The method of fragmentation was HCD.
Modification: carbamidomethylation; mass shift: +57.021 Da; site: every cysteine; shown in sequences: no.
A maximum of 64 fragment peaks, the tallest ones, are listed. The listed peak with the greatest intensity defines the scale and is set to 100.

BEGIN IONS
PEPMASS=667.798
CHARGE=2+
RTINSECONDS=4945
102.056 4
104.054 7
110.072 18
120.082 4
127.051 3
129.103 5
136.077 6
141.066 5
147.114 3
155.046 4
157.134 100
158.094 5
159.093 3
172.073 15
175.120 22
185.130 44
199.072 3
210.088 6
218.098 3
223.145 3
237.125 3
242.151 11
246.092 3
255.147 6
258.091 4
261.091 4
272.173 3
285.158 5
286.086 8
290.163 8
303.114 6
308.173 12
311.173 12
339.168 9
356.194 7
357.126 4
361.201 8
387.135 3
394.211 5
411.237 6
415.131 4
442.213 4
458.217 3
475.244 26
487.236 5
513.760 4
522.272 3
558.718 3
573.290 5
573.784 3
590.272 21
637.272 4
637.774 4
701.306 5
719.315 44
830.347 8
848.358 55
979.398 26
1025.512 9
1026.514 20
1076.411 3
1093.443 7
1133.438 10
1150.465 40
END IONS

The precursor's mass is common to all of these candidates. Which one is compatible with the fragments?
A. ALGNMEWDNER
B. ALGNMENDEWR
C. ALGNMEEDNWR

Answer: C
Totals of matched b and y ions: 10 for A, 11 for B and 13 for C.

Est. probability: 99%
Peak annotations: 175.120 (y1) | 361.201 (y2) | 475.244 (y3) | 590.272 (y4) | 719.315 (y5) | 848.358 (y6) | 979.398 (y7) | 1093.443 (y8) | 1150.465 (y9) | 185.130 (b2) | 242.151 (b3) | 356.194 (b4) | 487.236 (b5) | 158.094 (y1-NH3) | 458.217 (y3-NH3) | 701.306 (y5-H2O) | 830.347 (y6-H2O) | 1076.411 (y8-NH3) | 1133.438 (y9-NH3) | 339.168 (b4-NH3) | 157.134 (a2) | 172.073 (int. GN) | 218.098 (int. NM-CO) | 246.092 (int. NM) | 261.091 (int. ME) | 285.158 (int. LGN) | 303.114 (int. GNM) | 102.056 (imm. E) | 104.054 (imm. M) | 159.093 (imm. W)